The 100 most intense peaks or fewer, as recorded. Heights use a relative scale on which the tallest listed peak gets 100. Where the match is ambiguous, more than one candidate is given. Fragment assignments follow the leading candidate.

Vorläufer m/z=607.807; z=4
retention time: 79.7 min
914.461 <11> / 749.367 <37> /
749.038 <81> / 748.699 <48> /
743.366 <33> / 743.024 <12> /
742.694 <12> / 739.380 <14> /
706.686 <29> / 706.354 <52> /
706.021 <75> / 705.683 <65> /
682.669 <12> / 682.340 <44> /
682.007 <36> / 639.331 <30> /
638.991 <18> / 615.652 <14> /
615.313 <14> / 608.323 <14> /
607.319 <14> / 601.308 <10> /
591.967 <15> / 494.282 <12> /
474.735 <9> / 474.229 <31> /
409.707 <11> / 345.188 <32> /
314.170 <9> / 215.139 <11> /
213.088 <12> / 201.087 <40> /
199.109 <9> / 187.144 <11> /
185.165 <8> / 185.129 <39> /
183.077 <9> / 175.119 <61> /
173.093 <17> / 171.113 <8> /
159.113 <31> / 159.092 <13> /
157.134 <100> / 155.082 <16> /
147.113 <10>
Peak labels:
175.119: y1+ +R
345.188: y6++
409.707: y7++ +E
474.229: y8++ +E
615.313: y16+++
638.991: y17+++ +A
682.007: y18+++ +E
705.683: y19+++ +A
748.699: y20+++ +E
185.129: b2+ +AL
314.170: b3+ +E
601.308: y5-NH3+
157.134: a2+
171.113: int GL
173.093: int EA-CO
183.077: int EA-H2O
201.087: int EA
474.735: y8++ 13C
615.652: y16+++ 13C
639.331: y17+++ 13C
682.340: y18+++ 13C
682.669: y18+++ 13C2
706.021: y19+++ 13C
706.354: y19+++ 13C2
706.686: y19+++ 13C3
749.038: y20+++ 13C
749.367: y20+++ 13C2
Candidates, best first: {"ALEAEAAGLREQLEEEASARER": "fairly high"}
Modified residues: none
Calculated monoisotopic mass: 2427.1990 Da
Matched intensity: 78%
Bond coverage: 9 of 21
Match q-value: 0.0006
Protein: Myosin heavy chain 14 (MYH14, A0A9L0STC4)
Residues: 1443-1464
Taxon: Equus caballus
Order taken from the database: A1-L2, A7-E14, A17-E21

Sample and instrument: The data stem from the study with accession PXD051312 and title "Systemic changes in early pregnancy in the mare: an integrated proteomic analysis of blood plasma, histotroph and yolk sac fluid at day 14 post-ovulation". Derived from Equus caballus. Proteins were proteolysed with trypsin. Which fragmentation method? HCD.